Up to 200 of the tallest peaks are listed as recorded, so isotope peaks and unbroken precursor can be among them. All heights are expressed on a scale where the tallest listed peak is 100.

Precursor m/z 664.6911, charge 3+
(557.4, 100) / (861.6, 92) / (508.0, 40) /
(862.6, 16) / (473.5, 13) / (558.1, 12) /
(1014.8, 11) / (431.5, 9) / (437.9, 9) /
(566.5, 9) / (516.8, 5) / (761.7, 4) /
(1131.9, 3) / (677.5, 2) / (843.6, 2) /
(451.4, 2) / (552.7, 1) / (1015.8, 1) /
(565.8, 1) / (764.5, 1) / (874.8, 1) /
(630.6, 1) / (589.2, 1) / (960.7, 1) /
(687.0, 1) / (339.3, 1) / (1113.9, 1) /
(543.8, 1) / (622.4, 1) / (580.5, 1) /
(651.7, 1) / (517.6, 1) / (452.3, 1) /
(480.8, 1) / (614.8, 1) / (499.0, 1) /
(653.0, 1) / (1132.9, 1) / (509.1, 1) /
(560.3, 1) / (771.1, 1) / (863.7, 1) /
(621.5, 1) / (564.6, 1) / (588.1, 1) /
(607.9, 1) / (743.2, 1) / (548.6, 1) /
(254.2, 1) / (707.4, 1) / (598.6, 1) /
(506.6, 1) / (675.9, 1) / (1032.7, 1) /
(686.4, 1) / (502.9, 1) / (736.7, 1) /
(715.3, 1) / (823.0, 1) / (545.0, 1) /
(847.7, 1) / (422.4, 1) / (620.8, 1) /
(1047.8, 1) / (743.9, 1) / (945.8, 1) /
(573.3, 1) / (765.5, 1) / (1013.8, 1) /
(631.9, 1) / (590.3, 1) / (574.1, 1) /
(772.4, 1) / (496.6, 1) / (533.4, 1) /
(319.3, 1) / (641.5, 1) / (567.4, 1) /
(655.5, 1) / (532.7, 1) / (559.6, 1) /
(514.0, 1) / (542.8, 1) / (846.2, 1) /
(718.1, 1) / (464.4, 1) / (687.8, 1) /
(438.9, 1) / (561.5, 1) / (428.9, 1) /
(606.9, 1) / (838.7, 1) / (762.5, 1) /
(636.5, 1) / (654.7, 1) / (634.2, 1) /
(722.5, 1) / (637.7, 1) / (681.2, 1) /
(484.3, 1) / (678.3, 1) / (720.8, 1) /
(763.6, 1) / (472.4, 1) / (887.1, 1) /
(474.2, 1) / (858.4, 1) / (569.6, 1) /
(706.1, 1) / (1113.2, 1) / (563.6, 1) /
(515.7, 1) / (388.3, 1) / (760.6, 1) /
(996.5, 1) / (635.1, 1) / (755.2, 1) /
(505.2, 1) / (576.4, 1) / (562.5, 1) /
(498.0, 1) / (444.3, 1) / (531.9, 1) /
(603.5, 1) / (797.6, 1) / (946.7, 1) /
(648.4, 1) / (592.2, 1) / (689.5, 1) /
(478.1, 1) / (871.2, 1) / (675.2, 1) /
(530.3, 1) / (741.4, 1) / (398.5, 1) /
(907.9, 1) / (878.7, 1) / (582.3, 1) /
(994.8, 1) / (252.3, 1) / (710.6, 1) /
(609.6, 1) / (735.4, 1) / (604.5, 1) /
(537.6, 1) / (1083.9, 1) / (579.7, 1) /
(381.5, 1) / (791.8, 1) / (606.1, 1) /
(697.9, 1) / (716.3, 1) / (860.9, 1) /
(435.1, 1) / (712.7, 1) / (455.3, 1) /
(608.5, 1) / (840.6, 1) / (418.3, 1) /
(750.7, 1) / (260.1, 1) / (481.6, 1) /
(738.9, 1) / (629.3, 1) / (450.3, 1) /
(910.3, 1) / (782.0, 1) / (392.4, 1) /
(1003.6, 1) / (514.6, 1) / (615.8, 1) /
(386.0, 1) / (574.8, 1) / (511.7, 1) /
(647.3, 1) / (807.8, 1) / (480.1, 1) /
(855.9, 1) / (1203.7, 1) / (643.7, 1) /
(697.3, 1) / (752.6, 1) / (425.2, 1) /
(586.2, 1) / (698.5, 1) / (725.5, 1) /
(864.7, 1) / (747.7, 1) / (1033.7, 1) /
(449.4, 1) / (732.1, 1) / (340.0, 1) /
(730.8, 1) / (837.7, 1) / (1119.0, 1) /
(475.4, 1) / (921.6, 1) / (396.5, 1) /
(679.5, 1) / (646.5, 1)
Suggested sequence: (tmtpro)-DLDLLASVPSPSSSGSR
Conf.: 90%
Modifications: a TMTpro tag on the N-terminus | Chemical formula: C78[13C]7H143N21[15N]2O31 | Precursor error: +0.9 ppm | Share of listed intensity explained: 70% | Bond coverage: 5 of 16 | Source protein: Stromal membrane-associated protein 2 (SMAP2, Q8WU79) | Taxon: Homo sapiens
Peak identities: y9 (861.6); y9^2 (431.5); b4 (761.7); b5^2 (437.9); b6^2 (473.5); b7^2 (516.8); b8 (1131.9); b8^2 (566.5); b7-18 (1014.8); b8-18^2 (557.4); y9 isotope (862.6); b7-18 isotope (1015.8); b8 isotope (1132.9)

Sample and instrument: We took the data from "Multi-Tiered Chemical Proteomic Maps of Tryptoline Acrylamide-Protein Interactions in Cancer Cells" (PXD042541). Origin (species): Homo sapiens. The digesting enzyme was trypsin. Precursor fragmentation: CID. Fragment m/z values are accurate only to about 0.5.